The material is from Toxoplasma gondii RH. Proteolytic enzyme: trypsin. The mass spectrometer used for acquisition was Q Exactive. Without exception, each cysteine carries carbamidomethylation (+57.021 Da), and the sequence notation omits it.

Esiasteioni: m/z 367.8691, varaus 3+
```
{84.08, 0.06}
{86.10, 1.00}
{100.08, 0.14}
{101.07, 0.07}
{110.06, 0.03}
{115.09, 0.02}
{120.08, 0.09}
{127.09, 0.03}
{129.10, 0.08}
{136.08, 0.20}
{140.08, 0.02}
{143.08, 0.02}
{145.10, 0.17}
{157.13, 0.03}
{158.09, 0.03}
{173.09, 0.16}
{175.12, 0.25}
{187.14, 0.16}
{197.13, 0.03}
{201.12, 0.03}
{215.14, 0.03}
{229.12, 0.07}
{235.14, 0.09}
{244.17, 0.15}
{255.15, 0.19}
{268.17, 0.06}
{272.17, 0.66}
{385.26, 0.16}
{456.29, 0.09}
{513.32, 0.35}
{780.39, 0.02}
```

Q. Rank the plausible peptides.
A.
#1 ATLDSTGAIPR - firm, 99%

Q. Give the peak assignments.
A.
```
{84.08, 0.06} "n/a"
{86.10, 1.00} "imm L/I"
{100.08, 0.14} "n/a"
{101.07, 0.07} "n/a"
{110.06, 0.03} "n/a"
{115.09, 0.02} "n/a"
{120.08, 0.09} "n/a"
{127.09, 0.03} "n/a"
{129.10, 0.08} "n/a"
{136.08, 0.20} "n/a"
{140.08, 0.02} "n/a"
{143.08, 0.02} "n/a"
{145.10, 0.17} "a2"
{157.13, 0.03} "n/a"
{158.09, 0.03} "y1-17"
{173.09, 0.16} "b2"
{175.12, 0.25} "y1"
{187.14, 0.16} "int(TL-28)"
{197.13, 0.03} "int(TL-18)"
{201.12, 0.03} "int(LD-28)"
{215.14, 0.03} "int(TL)"
{229.12, 0.07} "int(LD)"
{235.14, 0.09} "n/a"
{244.17, 0.15} "n/a"
{255.15, 0.19} "y2-17"
{268.17, 0.06} "b3-18"
{272.17, 0.66} "y2"
{385.26, 0.16} "y3"
{456.29, 0.09} "y4"
{513.32, 0.35} "y5"
{780.39, 0.02} "n/a"
```

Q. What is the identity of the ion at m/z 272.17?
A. The peak at m/z 272.17 belongs to y2, i.e. the last 2 residues (PR), charge 1+.

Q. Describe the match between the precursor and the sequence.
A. theoretical_mz=367.8681; error=+2.6 ppm.

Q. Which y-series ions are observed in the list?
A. y1, y2, y3, y4 and y5.